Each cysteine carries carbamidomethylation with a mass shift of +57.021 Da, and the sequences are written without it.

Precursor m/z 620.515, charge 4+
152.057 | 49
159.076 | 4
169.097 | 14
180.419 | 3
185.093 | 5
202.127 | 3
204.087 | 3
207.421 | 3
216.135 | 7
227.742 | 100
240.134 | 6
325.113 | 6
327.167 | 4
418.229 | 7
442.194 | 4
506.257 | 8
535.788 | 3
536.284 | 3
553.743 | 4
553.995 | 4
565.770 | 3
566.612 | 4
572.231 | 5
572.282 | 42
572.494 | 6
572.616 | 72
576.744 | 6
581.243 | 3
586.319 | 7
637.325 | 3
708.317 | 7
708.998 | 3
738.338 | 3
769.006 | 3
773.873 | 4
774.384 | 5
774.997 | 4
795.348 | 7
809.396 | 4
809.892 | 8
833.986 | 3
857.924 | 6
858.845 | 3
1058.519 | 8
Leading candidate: SAPASGAAAADQHSQSSCSSDTTER [0.60]
Neutral mass: 2478.031 Da
Annotated peaks: 159.08 -> b2, 327.17 -> b4, 506.26 -> y4, 708.32 -> y6, 795.35 -> y7

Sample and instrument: Protease: trypsin. These are HCD spectra.